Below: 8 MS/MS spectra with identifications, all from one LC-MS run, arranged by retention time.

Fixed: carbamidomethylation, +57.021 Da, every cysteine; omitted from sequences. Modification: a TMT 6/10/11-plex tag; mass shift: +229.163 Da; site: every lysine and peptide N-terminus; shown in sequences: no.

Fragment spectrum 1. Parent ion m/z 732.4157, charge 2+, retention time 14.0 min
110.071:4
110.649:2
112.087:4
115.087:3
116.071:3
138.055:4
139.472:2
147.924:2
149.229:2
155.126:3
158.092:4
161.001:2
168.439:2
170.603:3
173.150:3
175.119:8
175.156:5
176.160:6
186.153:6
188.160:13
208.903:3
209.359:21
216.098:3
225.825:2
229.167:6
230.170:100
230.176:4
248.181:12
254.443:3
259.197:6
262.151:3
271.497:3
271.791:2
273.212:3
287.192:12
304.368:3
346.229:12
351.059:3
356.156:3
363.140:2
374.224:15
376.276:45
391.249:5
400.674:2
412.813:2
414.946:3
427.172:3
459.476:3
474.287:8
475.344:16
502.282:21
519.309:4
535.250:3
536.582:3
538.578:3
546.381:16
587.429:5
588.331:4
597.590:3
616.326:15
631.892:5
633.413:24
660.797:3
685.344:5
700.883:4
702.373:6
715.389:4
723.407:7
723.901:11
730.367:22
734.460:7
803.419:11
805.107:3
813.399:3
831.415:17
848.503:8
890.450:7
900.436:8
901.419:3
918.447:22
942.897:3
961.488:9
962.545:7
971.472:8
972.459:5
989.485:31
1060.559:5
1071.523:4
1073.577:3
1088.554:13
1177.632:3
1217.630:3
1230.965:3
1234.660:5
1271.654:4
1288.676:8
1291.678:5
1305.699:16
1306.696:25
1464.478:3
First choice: GSQNNTSAVK
Confidence: 0.99
Other possibilities: none in contention
Mods: only the fixed ones
Theoretical neutral mass: 1462.8146 Da
Explained peaks:
ion	m/z
internal SQ	216.098
intact tag	230.170
a1	259.197
b1	287.192
a2	346.229
b2	374.224
y1	376.276
a3	474.287
y2	475.344
b3	502.282
y3	546.381
a4	588.331
b4	616.326
y4	633.413
a5	702.373
precursor-H2O^2+	723.407
precursor-NH3^2+	723.901
b5	730.367
y5	734.460
a6	803.419
b6-H2O	813.399
b6	831.415
y6	848.503
a7	890.450
b7-H2O	900.436
b7-NH3	901.419
b7	918.447
a8	961.488
y7	962.545
b8-H2O	971.472
b8-NH3	972.459
b8	989.485
a9	1060.559
b9-NH3	1071.523
y8-NH3	1073.577
b9	1088.554
y9	1177.632

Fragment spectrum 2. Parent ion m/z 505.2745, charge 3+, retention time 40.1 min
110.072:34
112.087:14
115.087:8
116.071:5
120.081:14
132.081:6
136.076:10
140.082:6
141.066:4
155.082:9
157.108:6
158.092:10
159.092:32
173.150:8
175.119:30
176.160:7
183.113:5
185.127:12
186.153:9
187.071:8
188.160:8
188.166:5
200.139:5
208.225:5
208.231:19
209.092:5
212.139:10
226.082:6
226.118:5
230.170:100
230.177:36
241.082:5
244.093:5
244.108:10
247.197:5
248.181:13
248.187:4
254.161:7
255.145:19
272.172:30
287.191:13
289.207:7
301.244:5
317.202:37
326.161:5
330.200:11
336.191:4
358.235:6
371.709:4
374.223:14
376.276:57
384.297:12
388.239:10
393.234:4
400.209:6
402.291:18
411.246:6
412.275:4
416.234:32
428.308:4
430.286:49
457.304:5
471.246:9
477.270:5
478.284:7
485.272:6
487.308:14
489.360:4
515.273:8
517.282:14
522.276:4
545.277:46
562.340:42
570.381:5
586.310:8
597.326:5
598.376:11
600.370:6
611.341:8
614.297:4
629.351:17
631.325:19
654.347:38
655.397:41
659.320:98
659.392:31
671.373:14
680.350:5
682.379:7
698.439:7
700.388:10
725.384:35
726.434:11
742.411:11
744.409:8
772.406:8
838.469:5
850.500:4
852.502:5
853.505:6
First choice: GEENLAGWRPR
Confidence: 0.99
Other possibilities: none in contention
Mods: only the fixed ones
Theoretical neutral mass: 1512.8000 Da
Explained peaks:
ion	m/z
imm. R-NH3	112.087
y1-H2O	157.108
y1-NH3	158.092
imm. W	159.092
y1	175.119
intact tag	230.170
y2-H2O	254.161
y2-NH3	255.145
y2	272.172
b1	287.191
y5^2+	336.191
y6^2+	371.709
a2	388.239
internal GWR	400.209
y3-NH3	411.246
b2	416.234
internal AGWR	471.246
y8^2+	485.272
a3	517.282
b3	545.277
y4-NH3	597.326
a4	631.325
y5-NH3	654.347
b4	659.320
y5	671.373
y6-NH3	725.384
y6	742.411
a5	744.409
b5	772.406
y7-NH3	838.469

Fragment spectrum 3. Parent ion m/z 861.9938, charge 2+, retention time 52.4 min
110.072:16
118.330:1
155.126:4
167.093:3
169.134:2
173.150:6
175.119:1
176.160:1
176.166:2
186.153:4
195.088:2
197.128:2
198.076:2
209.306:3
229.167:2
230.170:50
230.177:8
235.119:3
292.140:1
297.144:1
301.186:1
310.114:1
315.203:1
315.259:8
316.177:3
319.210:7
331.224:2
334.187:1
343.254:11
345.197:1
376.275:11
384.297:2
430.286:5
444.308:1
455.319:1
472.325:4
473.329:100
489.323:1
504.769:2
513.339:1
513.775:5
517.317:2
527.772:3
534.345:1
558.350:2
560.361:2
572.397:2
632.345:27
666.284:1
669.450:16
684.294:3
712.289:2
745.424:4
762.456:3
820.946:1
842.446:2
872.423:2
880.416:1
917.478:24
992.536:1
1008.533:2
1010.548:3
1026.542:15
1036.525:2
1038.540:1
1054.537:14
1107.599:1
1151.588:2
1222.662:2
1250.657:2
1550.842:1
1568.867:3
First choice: ISSDLDGHPVPK
Confidence: 0.99
Other possibilities: none in contention
Mods: only the fixed ones
Theoretical neutral mass: 1721.9718 Da
Explained peaks:
ion	m/z
imm. H	110.072
internal GH-CO	167.093
internal PV-CO	169.134
internal GH	195.088
internal PV	197.128
intact tag	230.170
internal HP	235.119
internal GHP	292.140
internal DGH	310.114
a1	315.259
internal HPV	334.187
b1	343.254
y1	376.275
b2	430.286
y2-H2O	455.319
y2	473.329
a3	489.323
b3	517.317
b8^2+	527.772
y3	572.397
b4	632.345
y4	669.450
b5	745.424
b6-H2O	842.446
b7	917.478
a8	1026.542
b8-H2O	1036.525
b8	1054.537
b9	1151.588
a10	1222.662
b10	1250.657

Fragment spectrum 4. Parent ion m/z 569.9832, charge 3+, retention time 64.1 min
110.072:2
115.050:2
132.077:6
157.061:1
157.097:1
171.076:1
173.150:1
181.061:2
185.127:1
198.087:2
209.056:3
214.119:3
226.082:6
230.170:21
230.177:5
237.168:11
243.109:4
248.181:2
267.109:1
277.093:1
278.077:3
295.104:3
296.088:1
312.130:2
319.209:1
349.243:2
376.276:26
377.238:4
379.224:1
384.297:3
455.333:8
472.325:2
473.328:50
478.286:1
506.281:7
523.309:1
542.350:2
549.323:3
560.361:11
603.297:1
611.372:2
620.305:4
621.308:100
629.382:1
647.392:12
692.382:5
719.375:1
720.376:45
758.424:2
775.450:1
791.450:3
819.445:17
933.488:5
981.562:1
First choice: FEDVVNQSSPK
Confidence: 0.99
Other possibilities: none in contention
Mods: only the fixed ones
Theoretical neutral mass: 1706.9245 Da
Explained peaks:
ion	m/z
internal VN	214.119
intact tag	230.170
y2^2+	237.168
internal NQ	243.109
a1	349.243
y1	376.276
b1	377.238
y5-H2O^2+	379.224
y2	473.328
a2	478.286
b2	506.281
y3-H2O	542.350
y3	560.361
b3-H2O	603.297
b3	621.308
y4-H2O	629.382
y4	647.392
a4	692.382
b4	720.376
y5-NH3	758.424
y5	775.450
a5	791.450
b5	819.445
b6	933.488

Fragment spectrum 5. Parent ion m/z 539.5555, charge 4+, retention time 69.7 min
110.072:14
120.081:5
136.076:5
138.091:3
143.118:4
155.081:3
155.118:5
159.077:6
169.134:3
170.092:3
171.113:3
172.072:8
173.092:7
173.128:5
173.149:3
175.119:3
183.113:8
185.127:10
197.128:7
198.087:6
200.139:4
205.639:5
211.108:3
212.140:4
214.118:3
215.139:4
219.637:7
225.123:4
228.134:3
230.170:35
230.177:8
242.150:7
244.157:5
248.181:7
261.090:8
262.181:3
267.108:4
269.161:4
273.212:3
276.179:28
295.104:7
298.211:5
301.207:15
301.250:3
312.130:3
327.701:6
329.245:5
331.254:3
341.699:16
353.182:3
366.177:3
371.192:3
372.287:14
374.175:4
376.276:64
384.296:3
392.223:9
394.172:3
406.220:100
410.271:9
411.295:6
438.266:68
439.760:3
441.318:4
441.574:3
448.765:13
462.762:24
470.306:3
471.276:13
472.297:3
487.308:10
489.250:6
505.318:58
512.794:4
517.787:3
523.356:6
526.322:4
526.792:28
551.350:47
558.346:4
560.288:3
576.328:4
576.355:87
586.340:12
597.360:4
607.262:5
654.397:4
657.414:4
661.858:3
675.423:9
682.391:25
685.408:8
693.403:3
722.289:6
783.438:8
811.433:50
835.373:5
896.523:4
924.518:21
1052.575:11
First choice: AHLMEIQVNGGTVAEK
Confidence: 0.99
Other possibilities: none in contention
Mods: only the fixed ones
Theoretical neutral mass: 2154.1873 Da
Explained peaks:
ion	m/z
imm. H	110.072
internal VA-CO	143.118
internal GT	159.077
internal VA	171.113
internal NG	172.072
internal QV-CO	200.139
internal VN	214.118
b2^2+	219.637
internal QV	228.134
intact tag	230.170
internal IQ	242.150
y2-H2O^2+	244.157
internal ME	261.090
a1	273.212
b3^2+	276.179
b1	301.207
b4^2+	341.699
internal EIQ-H2O	353.182
internal EIQ	371.192
internal LME	374.175
y1	376.276
b5^2+	406.220
a2	410.271
b2	438.266
b6^2+	462.762
y2-H2O	487.308
y2	505.318
b7-H2O^2+	517.787
a3	523.356
b7^2+	526.792
b3	551.350
y3-H2O	558.346
b8^2+	576.328
y3	576.355
a4	654.397
y4-H2O	657.414
b10^2+	661.858
y4	675.423
b4	682.391
a5	783.438
b5	811.433
a6	896.523
b6	924.518
b7	1052.575

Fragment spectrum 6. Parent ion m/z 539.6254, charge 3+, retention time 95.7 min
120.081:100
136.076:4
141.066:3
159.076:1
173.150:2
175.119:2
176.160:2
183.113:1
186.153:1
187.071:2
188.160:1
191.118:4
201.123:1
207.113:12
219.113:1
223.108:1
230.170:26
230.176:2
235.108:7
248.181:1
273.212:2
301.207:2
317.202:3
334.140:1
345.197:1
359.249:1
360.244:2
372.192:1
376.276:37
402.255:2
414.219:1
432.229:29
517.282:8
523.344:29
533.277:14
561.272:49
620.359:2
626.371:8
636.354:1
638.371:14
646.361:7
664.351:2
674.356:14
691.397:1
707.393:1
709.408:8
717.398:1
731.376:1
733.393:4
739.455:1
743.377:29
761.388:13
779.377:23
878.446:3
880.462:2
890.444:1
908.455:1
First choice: SDEISFADFK
Confidence: 0.99
Other possibilities: none in contention
Mods: only the fixed ones
Theoretical neutral mass: 1615.8499 Da
Explained peaks:
ion	m/z
imm. F	120.081
internal AD-CO	159.076
internal IS-H2O	183.113
internal AD	187.071
internal FA-CO	191.118
internal IS	201.123
internal SF-CO	207.113
internal FA	219.113
intact tag	230.170
internal SF	235.108
b1	317.202
internal FAD	334.140
y1-NH3	359.249
y1	376.276
b2-H2O	414.219
b2	432.229
y2	523.344
a3	533.277
b3	561.272
y3-H2O	620.359
y3	638.371
a4	646.361
b4	674.356
y4-H2O	691.397
y4	709.408
a5	733.393
b5-H2O	743.377
b5	761.388
a6	880.462
b6-H2O	890.444
b6	908.455

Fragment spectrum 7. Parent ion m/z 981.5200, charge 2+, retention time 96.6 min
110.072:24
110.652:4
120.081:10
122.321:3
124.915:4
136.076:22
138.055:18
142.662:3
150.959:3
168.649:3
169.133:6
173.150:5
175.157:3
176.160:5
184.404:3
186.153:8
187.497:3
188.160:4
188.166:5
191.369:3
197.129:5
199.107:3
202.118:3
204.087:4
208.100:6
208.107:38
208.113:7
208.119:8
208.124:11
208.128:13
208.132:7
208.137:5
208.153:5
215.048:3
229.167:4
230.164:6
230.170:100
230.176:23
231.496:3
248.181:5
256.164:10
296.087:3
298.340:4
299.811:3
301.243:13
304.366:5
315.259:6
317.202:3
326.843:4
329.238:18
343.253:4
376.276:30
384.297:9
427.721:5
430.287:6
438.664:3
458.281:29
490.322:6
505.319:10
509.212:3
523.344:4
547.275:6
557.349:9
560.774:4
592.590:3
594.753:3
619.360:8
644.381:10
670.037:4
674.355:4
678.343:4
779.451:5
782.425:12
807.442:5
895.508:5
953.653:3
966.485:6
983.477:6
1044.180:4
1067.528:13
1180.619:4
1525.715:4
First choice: VEVSYMEIYNEK
Confidence: 0.99
Other possibilities: none in contention
Mods: only the fixed ones
Theoretical neutral mass: 1961.0222 Da
Explained peaks:
ion	m/z
imm. Y	136.076
intact tag	230.170
a1	301.243
b1	329.238
y1	376.276
a2	430.287
b2	458.281
y2	505.319
b3	557.349
y3	619.360
b4	644.381
a5	779.451
y4	782.425
b5	807.442
y5	895.508
b7	1067.528
b8	1180.619

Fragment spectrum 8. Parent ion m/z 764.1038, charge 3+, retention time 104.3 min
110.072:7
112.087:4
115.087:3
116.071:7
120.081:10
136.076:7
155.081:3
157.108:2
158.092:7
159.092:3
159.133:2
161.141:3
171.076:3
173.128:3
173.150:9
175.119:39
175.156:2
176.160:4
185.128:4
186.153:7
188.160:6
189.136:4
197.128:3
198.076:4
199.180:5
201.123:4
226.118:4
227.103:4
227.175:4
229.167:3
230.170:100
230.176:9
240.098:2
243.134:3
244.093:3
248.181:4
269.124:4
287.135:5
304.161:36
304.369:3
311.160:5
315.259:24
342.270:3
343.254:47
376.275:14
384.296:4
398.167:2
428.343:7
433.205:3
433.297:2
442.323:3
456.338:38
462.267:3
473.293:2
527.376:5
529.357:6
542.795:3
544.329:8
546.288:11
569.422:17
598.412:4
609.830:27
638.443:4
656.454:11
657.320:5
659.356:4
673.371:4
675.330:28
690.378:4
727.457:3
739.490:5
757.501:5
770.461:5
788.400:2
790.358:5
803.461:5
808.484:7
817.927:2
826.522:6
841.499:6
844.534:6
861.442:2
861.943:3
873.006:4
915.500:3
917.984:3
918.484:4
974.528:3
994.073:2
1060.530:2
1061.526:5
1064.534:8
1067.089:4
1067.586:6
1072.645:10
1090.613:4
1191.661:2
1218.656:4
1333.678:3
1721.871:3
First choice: LLLSTSLDAKDELEER
Confidence: 0.99
Other possibilities: none in contention
Mods: only the fixed ones
Theoretical neutral mass: 2289.2833 Da
Explained peaks:
ion	m/z
imm. R-NH3	112.087
y1-H2O	157.108
y1-NH3	158.092
internal LS-CO	173.128
y1	175.119
internal LL-CO	199.180
internal LS	201.123
internal LL	227.175
intact tag	230.170
internal EL	243.134
y2-NH3	287.135
y2	304.161
a1	315.259
b1	343.254
a2	428.343
y3	433.205
b2	456.338
internal KD	473.293
internal DAK	544.329
y4	546.288
b3	569.422
y8^2+	609.830
b4-H2O	638.443
b4	656.454
y5-H2O	657.320
internal DAKD	659.356
internal AKDE	673.371
y5	675.330
b5-H2O	739.490
b5	757.501
y6	790.358
b11^2+	808.484
y12^2+	817.927
b6-H2O	826.522
b6	844.534
y13^2+	861.442
y13^2+ 13C	861.943
b12^2+	873.006
y14^2+	917.984
y14^2+ 13C	918.484
y15^2+	974.528
b14^2+	994.073
b8	1072.645
y8	1218.656
y9	1333.678
y13	1721.871
Likely co-fragmented peptide: VVVAENFDEIVNNENK, 3+, precursor 764.42. Ions: y1 376.275, b3 527.376, b4 598.412, b5 727.457, b6 841.499

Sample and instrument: Sample origin: Homo sapiens. Recorded for this sample: run type: fraction series; material: cells; fraction: 4. Enzyme: trypsin. Instrument: Q Exactive HF; fragmentation: HCD.